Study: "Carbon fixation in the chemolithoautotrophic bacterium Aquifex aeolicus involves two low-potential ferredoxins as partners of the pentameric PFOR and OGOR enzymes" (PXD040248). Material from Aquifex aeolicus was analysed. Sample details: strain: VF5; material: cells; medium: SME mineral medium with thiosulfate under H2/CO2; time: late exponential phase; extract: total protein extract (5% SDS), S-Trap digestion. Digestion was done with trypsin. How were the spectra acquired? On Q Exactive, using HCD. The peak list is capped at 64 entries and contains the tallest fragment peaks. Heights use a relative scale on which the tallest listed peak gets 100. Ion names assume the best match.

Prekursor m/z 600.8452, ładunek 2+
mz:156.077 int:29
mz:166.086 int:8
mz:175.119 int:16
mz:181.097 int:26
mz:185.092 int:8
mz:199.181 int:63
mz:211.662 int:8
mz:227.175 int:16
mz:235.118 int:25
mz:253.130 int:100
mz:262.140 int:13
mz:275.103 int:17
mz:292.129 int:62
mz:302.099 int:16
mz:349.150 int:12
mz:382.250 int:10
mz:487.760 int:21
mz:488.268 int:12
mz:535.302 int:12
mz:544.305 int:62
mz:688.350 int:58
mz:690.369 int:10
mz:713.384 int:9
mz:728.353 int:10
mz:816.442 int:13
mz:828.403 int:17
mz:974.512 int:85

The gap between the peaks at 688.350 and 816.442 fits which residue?
The peaks are 128.092 apart, matching lysine (K) with residue mass 128.095.

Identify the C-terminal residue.
K, lysine.

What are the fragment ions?
ion	m/z
y2	262.140
y6	688.350
y7	816.442
y9	974.512
y9(2+)	487.760
y10(2+)	544.305
b2	227.175
y10-H2O(2+)	535.302
a2	199.181

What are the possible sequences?
- ILGTKPESIDK (0.99)

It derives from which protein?
Carbamoyl phosphate synthase large chain, C-terminal section (carB2, O67233), residues 104 to 114.